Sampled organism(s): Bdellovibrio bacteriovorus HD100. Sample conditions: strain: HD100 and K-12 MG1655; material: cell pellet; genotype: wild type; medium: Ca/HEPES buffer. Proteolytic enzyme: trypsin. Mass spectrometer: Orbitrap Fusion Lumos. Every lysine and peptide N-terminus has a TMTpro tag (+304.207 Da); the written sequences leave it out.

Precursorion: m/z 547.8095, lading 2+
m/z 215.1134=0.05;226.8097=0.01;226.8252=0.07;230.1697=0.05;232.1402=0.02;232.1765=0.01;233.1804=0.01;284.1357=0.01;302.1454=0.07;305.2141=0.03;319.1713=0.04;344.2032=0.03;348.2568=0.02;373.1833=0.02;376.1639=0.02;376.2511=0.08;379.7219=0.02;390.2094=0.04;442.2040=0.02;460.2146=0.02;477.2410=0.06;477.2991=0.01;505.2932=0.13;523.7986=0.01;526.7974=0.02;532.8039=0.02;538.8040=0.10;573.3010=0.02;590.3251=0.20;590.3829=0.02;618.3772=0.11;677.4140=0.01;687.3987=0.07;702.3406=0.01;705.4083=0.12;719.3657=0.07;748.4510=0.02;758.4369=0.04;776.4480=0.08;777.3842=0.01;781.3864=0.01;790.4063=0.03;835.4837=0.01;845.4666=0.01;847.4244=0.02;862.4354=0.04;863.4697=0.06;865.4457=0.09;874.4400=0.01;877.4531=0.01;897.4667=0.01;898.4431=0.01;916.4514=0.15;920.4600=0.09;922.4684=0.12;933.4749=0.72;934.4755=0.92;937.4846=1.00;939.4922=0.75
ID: AELSASGR - very strong, 99%
Calculated monoisotopic mass: 1093.6052 Da
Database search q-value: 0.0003
Protein: Histidine ammonia-lyase (hutH, Q6MJM1)
Position in protein: 24-31
Neutral mass: 1093.604 Da
Stretches of unproven order: G7-R8
Labelled peaks:
y6: 590.3251
b2: 505.2932
b4: 705.4083
b3: 618.3772
precursor-H2O^2: 538.8040
b5: 776.4480
b1: 376.2511
y3-NH3: 302.1454
b4-H2O: 687.3987
y7: 719.3657
y5: 477.2410
b6: 863.4697
y2-NH3: 215.1134
y3: 319.1713
y4: 390.2094
b5-H2O: 758.4369
whole tag: 305.2141
y2: 232.1402
a5: 748.4510
y4-NH3: 373.1833
a1: 348.2568
y5-NH3: 460.2146
y6-NH3: 573.3010
a3: 590.3829
y7-NH3: 702.3406
a2: 477.2991
a6: 835.4837
b6-H2O: 845.4666
a4: 677.4140